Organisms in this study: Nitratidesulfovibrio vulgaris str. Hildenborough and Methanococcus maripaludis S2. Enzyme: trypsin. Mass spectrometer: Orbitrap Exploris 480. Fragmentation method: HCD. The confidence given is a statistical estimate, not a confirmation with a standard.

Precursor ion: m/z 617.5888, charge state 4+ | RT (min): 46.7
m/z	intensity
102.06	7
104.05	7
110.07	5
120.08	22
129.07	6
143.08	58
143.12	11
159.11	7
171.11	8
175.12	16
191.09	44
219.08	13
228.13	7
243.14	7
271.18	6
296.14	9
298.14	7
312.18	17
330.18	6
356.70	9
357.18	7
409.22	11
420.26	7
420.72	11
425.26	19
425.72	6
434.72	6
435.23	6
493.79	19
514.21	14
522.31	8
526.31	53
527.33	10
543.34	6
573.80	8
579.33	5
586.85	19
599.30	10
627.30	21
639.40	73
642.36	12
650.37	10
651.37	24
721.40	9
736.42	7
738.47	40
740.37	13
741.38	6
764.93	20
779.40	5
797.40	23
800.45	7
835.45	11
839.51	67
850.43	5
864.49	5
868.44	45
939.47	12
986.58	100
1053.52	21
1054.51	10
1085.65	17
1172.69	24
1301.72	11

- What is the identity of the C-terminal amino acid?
  Arginine (R).

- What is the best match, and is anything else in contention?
  SMTGHLLGAAGGLESVFTVLTLHR, 99%

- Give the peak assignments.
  [(986.58, "y8"), (639.40, "y5"), (839.51, "y7"), (143.08, "int(AA)"), (526.31, "y4"), (868.44, "b9"), (191.09, "a2"), (738.47, "y6"), (651.37, "y11++"), (1172.69, "y10"), (797.40, "b8"), (120.08, "Imm-F"), (1053.52, "b12"), (627.30, "b6"), (764.93, "y14++"), (586.85, "y10++"), (425.26, "y3"), (493.79, "y8++"), (1085.65, "y9"), (312.18, "y2"), (175.12, "y1"), (514.21, "b5"), (219.08, "b2"), (740.37, "b7"), (642.36, "y11-H2O++"), (939.47, "b10"), (143.12, "int(LG-CO)"), (409.22, "int(TGHL)"), (1301.72, "y11"), (599.30, "a6"), (296.14, "int(TGH)"), (171.11, "int(LG)"), (243.14, "int(LE)"), (800.45, "y15++"), (104.05, "Imm-M"), (228.13, "int(GGL)"), (736.42, "y13++"), (102.06, "Imm-E"), (420.26, "y7++"), (357.18, "int(GGLE)"), (129.07, "int(GA)"), (543.34, "y9++"), (435.23, "int(SVFT)"), (425.72, "b9-H2O++"), (434.72, "b9++"), (741.38, "b16++"), (850.43, "b9-H2O"), (110.07, "Imm-H"), (779.40, "b8-H2O"), (864.49, "y17++")]

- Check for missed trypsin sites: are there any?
  It has none.

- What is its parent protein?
  3-oxoacyl-[acyl-carrier-protein] synthase 2 (fabF, Q72CS9, Nitratidesulfovibrio vulgaris), residues 338 to 361.